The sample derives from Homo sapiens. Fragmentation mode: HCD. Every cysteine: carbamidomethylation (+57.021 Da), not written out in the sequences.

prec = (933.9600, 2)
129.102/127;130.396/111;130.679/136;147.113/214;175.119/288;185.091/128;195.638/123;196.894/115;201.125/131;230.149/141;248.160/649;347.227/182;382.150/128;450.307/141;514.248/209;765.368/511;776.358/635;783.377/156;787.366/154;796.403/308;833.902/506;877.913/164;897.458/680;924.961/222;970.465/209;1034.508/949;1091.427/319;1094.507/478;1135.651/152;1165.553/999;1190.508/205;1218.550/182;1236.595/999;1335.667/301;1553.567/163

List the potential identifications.
LSTTEVAMHTSTSSSVTK [firm]

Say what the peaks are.
129.102 is y1-18; 147.113 is y1; 201.125 is b2; 230.149 is y2-18; 248.160 is y2; 347.227 is y3; 514.248 is b5-18; 783.377 is y15^2; 796.403 is y8; 833.902 is y16^2; 897.458 is y9; 924.961 is p-18^2; 970.465 is b9; 1034.508 is y10; 1165.553 is y11; 1236.595 is y12; 1335.667 is y13